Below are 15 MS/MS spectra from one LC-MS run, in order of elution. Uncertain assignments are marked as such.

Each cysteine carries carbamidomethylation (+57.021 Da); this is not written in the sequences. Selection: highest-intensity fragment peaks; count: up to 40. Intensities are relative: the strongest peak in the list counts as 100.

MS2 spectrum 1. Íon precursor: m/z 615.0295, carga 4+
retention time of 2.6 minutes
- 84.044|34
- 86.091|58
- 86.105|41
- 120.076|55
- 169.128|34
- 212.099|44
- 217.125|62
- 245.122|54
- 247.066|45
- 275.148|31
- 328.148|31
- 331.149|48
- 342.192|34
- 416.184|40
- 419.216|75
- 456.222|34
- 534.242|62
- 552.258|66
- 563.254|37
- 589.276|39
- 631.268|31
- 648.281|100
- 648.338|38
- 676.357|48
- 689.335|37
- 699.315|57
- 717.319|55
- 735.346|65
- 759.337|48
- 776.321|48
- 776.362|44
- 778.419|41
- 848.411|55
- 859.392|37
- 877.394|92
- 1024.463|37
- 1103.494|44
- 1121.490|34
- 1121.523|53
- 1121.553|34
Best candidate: ATTQWFILMDEPFTQNDGSQK
Match confidence: fairly high
Alternative assignments: none close
Theoretical neutral mass: 2456.1318 Da
Intensity explained: 32%
Peak labels:
imm E-H2O: 84.044
y5: 534.242
y10-H2O++: 552.258
y6-NH3: 631.268
b6: 735.346
y7-NH3: 759.337
y7: 776.362
y8-H2O: 859.392
y8: 877.394
y9: 1024.463
y10-H2O: 1103.494
y10: 1121.523

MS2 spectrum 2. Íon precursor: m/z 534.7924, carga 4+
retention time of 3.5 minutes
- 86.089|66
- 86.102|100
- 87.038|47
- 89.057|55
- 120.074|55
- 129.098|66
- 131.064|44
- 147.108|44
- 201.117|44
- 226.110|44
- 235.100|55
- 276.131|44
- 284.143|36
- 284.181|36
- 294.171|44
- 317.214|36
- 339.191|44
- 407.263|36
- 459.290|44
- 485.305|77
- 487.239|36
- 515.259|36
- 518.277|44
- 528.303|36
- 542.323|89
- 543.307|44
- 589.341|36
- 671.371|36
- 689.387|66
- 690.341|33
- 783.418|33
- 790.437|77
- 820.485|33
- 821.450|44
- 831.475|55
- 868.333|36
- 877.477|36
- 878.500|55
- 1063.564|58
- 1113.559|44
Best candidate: NLIHATGLGWLGITFGPAIGK
Match confidence: fairly high
Alternative assignments: none close
Theoretical neutral mass: 2135.1891 Da
Intensity explained: 28%
Peak labels:
y3: 317.214
y5: 485.305
y11-H2O++: 528.303
y6: 542.323
y7: 689.387
b7-NH3: 690.341
y8: 790.437
y17-NH3++: 821.450
b9: 877.477
b10: 1063.564

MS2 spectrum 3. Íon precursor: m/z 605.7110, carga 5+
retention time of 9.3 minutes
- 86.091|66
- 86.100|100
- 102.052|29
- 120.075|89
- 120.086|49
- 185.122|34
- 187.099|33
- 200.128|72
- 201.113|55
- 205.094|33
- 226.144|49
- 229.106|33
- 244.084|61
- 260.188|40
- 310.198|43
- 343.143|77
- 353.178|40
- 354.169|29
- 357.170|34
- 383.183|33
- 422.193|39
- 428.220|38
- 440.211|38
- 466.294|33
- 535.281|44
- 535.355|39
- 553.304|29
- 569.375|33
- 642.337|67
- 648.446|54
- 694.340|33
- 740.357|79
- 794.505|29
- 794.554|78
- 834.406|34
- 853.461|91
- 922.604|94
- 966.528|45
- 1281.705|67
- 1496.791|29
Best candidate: ELQSLALDINIFGDDVDEDGAPKPIVIK
Match confidence: low
Alternative assignments: none close
Peak labels:
b3-H2O: 353.178
b3-NH3: 354.169
b4-H2O: 440.211
b5-H2O: 553.304
b6: 642.337
int(PKPIVI): 648.446
y7: 794.554
y9: 922.604
b9-NH3: 966.528
y12: 1281.705

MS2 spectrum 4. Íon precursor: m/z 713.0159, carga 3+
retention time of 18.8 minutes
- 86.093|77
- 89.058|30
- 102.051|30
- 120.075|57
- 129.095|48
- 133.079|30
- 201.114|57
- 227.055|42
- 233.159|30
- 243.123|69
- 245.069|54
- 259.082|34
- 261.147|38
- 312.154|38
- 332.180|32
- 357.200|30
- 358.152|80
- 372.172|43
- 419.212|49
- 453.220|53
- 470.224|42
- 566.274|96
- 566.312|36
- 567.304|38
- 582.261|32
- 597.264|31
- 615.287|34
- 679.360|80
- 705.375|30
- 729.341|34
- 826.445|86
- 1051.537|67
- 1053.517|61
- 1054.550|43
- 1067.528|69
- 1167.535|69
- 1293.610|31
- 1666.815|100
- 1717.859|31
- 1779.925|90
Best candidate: EDLLEELKDPEFLFSANK
Match confidence: low
Alternative assignments: none close
Peak labels:
imm L/I: 86.093
y4-H2O++: 201.114
int(KDPE): 470.224
b6: 729.341
y7: 826.445
b9-H2O: 1067.528
b11-H2O: 1293.610
y14: 1666.815
y15: 1779.925

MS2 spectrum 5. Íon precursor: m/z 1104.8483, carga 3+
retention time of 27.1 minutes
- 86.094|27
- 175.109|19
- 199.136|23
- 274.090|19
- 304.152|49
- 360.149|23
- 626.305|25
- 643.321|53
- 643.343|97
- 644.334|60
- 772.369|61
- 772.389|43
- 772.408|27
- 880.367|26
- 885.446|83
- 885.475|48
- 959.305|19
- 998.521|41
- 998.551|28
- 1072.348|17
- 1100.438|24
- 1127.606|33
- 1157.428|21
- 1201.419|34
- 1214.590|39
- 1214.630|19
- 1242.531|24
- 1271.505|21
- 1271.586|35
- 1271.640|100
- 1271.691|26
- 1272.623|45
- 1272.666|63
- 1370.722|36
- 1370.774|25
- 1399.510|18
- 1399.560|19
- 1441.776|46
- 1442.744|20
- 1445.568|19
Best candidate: VVSDDCSTHEGIEITDIAVGSELIEPLEER
Match confidence: fairly high
Alternative assignments: none close
Theoretical neutral mass: 3311.5715 Da
Intensity explained: 37%
Peak labels:
imm L/I: 86.094
y5-NH3: 626.305
y5: 643.343
y6: 772.389
y7: 885.475
y18-NH3++: 998.521
y8: 998.551
y9: 1127.606
y10: 1214.630
y11: 1271.640
y12: 1370.722
y13: 1441.776

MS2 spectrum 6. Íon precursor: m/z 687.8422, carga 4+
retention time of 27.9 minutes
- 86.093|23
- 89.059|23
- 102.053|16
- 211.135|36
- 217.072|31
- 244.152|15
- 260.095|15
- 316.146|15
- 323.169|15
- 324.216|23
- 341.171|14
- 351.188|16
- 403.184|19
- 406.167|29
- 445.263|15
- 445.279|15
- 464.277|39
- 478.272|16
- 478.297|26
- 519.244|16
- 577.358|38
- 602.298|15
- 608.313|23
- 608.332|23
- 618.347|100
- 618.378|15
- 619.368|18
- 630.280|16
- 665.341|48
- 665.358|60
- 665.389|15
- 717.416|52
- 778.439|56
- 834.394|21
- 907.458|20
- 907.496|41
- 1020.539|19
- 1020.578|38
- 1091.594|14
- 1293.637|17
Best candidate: NMPLIPGVSSSSEVMQALELGYNALK
Match confidence: fairly high
Alternative assignments: none close
Theoretical neutral mass: 2747.3874 Da
Intensity explained: 32%
Peak labels:
imm L/I: 86.093
int(SEV): 316.146
int(GYNA): 406.167
y4: 445.279
int(PLIPG): 478.297
y5: 608.332
y6: 665.358
y7: 778.439
y8: 907.496
y9: 1020.578
y10: 1091.594

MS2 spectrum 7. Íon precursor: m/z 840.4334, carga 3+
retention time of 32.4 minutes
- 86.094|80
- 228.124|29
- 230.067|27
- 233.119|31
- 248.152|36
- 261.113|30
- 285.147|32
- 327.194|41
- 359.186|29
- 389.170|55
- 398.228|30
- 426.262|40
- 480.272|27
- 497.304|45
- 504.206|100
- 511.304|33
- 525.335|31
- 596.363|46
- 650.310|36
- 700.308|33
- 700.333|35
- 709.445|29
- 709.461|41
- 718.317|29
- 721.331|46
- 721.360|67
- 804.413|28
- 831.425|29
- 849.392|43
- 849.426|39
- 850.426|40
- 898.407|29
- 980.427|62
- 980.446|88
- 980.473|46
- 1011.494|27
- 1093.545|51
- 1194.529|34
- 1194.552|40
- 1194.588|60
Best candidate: VVINVALPYQDLTIMQACLETK
Match confidence: fairly high
Alternative assignments: none close
Theoretical neutral mass: 2518.3175 Da
Intensity explained: 40%
Peak labels:
imm L/I: 86.094
y3-H2O: 359.186
int(PYQD): 504.206
b5: 525.335
y5: 650.310
b7: 709.461
y6: 721.360
y7: 849.426
y7 isotope: 850.426
y8: 980.446
y9: 1093.545
y10: 1194.588

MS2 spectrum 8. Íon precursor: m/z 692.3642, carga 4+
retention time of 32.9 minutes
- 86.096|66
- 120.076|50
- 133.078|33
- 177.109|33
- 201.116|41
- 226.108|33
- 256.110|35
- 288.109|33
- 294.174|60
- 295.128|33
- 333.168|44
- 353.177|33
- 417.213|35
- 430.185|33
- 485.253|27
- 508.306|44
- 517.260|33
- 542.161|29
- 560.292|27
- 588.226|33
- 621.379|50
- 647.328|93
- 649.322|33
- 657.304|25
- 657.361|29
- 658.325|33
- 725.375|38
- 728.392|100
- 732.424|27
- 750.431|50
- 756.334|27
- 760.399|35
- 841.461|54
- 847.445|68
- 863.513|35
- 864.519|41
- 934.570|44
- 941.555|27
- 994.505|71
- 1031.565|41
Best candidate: SPPLLLEIANPSQTPITFSLSGGIADK
Match confidence: fairly high
Alternative assignments: none close
Theoretical neutral mass: 2765.4851 Da
Intensity explained: 31%
Peak labels:
imm L/I: 86.096
b5: 508.306
y6: 560.292
y7: 647.328
b7-H2O: 732.424
b7: 750.431
y9: 847.445
b8: 863.513
y10: 994.505
b10-NH3: 1031.565

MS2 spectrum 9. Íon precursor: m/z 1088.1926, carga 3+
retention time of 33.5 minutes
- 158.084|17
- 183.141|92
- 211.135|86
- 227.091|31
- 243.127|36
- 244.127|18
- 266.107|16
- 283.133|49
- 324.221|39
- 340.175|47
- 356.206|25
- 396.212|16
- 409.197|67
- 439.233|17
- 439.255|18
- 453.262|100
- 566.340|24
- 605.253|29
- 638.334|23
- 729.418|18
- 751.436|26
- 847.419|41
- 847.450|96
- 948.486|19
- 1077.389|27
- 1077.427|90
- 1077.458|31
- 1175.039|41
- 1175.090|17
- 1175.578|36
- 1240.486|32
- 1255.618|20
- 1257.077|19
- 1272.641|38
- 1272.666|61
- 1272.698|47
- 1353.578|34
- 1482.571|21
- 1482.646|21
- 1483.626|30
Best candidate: NAPILELYPEMDGRFEDPNLTPLEVFDK
Match confidence: low
Alternative assignments: none close
Peak labels:
y2-H2O: 244.127
b3-NH3: 266.107
b3: 283.133
y3: 409.197
b6: 638.334
b7: 751.436
y7: 847.450
y8: 948.486
y20++: 1175.039
b22++: 1257.077
y11: 1272.698

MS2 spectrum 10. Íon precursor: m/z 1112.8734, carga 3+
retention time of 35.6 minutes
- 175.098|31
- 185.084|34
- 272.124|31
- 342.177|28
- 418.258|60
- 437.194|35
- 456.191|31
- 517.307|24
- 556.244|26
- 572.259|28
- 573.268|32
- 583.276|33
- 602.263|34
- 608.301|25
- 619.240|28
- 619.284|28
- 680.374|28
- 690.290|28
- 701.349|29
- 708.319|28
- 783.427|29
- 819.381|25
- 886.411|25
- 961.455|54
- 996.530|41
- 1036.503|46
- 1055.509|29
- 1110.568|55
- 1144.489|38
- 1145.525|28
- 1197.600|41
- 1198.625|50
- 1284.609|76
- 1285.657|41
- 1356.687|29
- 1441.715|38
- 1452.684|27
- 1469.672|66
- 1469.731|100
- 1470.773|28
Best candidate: TTSTTYAQSLLSNLTDAVNASSNNTTYVSALK
Match confidence: low
Alternative assignments: none close
Peak labels:
b3-H2O: 272.124
y4: 418.258
b7-H2O: 708.319
y9: 996.530
b10-H2O: 1036.503
y10: 1110.568
y11: 1197.600
y23++: 1198.625
y12: 1284.609
y14-NH3: 1452.684
y14: 1469.731

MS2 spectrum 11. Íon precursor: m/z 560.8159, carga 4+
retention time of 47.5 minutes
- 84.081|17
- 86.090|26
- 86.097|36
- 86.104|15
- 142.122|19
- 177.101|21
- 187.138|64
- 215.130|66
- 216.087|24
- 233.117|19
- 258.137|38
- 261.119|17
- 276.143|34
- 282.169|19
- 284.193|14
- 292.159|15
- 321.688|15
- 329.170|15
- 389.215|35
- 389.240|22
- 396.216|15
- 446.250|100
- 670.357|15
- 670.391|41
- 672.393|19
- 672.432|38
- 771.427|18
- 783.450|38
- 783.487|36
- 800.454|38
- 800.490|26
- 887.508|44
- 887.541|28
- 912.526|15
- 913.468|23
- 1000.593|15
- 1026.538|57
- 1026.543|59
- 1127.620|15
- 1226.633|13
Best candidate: ITPYKPAILENLSQLLGLEK
Match confidence: fairly high
Alternative assignments: none close
Theoretical neutral mass: 2239.2828 Da
Intensity explained: 29%
Peak labels:
imm K-NH3: 84.081
imm L/I: 86.097
a3: 284.193
int(PYK): 389.215
y3: 389.240
int(PYKPAI): 670.391
y6: 672.432
b7: 771.427
y7-NH3: 783.450
y7: 800.490
y8: 887.508
y9: 1000.593

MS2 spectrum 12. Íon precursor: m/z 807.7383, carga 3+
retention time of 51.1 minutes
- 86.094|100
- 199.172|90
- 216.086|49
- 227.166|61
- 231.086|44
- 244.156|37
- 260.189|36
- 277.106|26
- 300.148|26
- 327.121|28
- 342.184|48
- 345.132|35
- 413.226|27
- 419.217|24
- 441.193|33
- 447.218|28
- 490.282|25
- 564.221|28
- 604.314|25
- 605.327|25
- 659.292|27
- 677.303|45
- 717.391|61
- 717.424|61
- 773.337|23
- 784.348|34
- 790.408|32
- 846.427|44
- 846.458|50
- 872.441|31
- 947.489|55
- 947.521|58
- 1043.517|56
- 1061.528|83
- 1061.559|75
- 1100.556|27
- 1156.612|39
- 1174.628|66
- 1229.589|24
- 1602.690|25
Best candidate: ILDAFTELNTELNTELNTELK
Match confidence: fairly high
Alternative assignments: none close
Theoretical neutral mass: 2420.2323 Da
Intensity explained: 37%
Peak labels:
imm L/I: 86.094
y4: 490.282
y6: 717.424
b7: 790.408
y7: 846.458
y15-NH3++: 872.441
y8: 947.489
y9-H2O: 1043.517
y9: 1061.559
b10-H2O: 1100.556
y10-H2O: 1156.612
y10: 1174.628
b11-H2O: 1229.589

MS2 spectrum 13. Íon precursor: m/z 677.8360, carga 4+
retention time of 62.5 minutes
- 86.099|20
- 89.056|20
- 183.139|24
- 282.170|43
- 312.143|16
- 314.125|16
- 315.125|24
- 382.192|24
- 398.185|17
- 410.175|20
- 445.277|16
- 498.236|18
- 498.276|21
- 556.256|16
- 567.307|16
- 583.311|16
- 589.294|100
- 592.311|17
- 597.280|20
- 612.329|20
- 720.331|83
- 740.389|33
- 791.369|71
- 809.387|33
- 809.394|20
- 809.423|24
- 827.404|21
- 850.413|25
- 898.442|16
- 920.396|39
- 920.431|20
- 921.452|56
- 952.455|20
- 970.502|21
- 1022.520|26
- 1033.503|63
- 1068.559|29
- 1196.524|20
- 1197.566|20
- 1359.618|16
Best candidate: QNAIALESAAVPLAYYLEAMGQQTR
Match confidence: fairly high
Alternative assignments: none close
Theoretical neutral mass: 2707.3640 Da
Intensity explained: 47%
Peak labels:
imm L/I: 86.099
b5: 498.276
y5: 589.294
y6: 720.331
b7: 740.389
y7: 791.369
b8-H2O: 809.423
b8: 827.404
b9: 898.442
y8: 920.431
b10-NH3: 952.455
y9: 1033.503
b11: 1068.559
y11: 1359.618

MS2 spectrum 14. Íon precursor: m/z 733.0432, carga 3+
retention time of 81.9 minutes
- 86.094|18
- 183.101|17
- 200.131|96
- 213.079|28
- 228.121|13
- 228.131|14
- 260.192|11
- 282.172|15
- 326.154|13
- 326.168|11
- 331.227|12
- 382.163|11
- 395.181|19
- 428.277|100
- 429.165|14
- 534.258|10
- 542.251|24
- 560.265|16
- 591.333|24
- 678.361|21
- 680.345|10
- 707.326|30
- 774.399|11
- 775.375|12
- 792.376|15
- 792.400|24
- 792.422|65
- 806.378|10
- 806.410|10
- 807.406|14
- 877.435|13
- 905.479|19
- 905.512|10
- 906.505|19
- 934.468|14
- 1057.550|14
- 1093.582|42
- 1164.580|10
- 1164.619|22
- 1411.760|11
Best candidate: NLPDLSFFVASTLNSYPALK
Match confidence: fairly high
Alternative assignments: none close
Theoretical neutral mass: 2196.1467 Da
Intensity explained: 40%
Peak labels:
imm L/I: 86.094
b2: 228.131
y2: 260.192
int(LPD): 326.168
y3: 331.227
y4: 428.277
int(PDLSF): 560.265
y7-H2O: 774.399
y7: 792.422
y8: 905.512
b8: 934.468
y10: 1093.582
y11: 1164.619

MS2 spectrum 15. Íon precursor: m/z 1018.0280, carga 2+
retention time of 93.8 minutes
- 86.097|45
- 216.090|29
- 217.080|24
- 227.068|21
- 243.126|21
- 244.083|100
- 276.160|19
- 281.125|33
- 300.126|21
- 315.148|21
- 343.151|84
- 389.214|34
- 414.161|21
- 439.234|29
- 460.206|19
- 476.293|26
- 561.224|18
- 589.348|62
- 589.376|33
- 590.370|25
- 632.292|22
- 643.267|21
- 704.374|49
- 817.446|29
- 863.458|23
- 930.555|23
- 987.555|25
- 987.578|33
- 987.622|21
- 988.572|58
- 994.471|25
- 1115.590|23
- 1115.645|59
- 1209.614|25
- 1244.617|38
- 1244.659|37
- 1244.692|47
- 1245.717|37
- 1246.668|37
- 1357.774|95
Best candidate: NEVTSFIEQGLLDLSITR
Match confidence: fairly high
Alternative assignments: none close
Theoretical neutral mass: 2034.0633 Da
Intensity explained: 25%
Peak labels:
imm L/I: 86.097
b2-NH3: 227.068
y5: 589.376
y8: 930.555
y9: 987.578
y10: 1115.645
y11: 1244.692
y12: 1357.774

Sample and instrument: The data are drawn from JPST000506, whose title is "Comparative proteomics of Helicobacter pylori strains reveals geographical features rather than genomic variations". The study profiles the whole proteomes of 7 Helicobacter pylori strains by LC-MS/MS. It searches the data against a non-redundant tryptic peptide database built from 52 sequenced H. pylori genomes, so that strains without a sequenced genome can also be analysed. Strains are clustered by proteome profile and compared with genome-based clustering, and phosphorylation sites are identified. The sample: organism: Helicobacter pylori. Proteins were proteolysed with trypsin.